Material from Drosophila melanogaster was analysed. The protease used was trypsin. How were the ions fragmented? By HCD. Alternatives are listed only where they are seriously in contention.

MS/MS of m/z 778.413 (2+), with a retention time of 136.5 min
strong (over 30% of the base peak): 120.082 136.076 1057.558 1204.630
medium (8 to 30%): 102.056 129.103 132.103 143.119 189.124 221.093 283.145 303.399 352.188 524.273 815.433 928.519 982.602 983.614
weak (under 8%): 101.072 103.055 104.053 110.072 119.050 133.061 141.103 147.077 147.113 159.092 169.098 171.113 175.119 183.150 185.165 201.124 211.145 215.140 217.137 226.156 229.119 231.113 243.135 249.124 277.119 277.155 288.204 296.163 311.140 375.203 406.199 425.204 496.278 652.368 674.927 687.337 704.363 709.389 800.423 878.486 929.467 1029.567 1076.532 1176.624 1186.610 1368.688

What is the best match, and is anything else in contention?
KPPTEVYLEFYGL
Confidence in the match: 99%

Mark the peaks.
102.056 imm E; 120.082 imm F; 132.103 y1; 136.076 imm Y; 171.113 y2-H2O; 189.124 y2; 201.124 int(EV-CO); 215.140 int(LE-CO); 221.093 int(YG); 226.156 b2; 229.119 int(EV); 243.135 int(LE); 249.124 int(EF-CO); 277.119 int(EF); 277.155 int(YL); 283.145 int(FY-CO); 296.163 int(PPT); 311.140 int(FY); 352.188 y3; 406.199 int(YLE); 425.204 int(PPTE); 524.273 int(PPTEV); 652.368 b6; 687.337 int(PPTEVY); 815.433 b7; 928.519 b8; 1029.567 a9; 1057.558 b9; 1186.610 b10-H2O; 1204.630 b10

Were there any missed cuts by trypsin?
Zero missed sites.

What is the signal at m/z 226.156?
m/z 226.156 is identified as b2, representing the first 2 residues (KP), charge 1+.

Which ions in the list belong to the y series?
y1, y2 and y3.